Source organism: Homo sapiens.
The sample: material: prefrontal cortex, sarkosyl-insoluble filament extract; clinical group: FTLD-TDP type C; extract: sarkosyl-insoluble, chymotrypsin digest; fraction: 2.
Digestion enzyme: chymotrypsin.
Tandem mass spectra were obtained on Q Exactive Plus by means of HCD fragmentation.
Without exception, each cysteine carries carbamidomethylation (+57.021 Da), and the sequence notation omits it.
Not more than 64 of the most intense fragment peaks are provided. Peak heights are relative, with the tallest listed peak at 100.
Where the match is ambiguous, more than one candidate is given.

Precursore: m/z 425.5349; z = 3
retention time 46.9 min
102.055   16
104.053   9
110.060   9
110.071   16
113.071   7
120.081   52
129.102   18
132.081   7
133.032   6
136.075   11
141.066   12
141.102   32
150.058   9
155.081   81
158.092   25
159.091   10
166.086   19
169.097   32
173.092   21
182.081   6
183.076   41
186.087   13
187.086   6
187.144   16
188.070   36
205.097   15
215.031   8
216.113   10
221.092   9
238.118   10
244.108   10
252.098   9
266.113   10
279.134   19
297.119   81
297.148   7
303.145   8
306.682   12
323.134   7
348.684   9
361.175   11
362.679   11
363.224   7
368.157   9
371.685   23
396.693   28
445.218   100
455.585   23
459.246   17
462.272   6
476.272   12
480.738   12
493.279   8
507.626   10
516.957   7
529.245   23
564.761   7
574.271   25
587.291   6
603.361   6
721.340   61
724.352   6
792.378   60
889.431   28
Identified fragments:
- 166.09: y1
- 303.15: y2
- 459.25: y3
- 574.27: y4
- 721.34: y5
- 361.18: y5++
- 792.38: y6
- 396.69: y6++
- 889.43: y7
- 445.22: y7++
- 480.74: y8++
- 529.25: y9-NH3++
- 564.76: y10-NH3++
- 183.08: b2-H2O
- 297.12: b3-H2O
- 368.16: b4-H2O
- 102.06: a1
- 173.09: a2
- 141.10: internal AP-CO
- 158.09: internal AN-CO
- 169.10: internal AP
- 186.09: internal AN
- 587.29: internal PAFDR
- 724.35: internal PAFDRH
- 110.07: imm. H
- 120.08: imm. F
Proposed peptides:
1. EANAPAFDRHF, confident, 99%
Chemical formula: C57H79N17O17; Error: -0.9 ppm; Share of listed intensity explained: 60%; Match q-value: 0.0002; Organism: Homo sapiens; Order taken from the database: E1-N3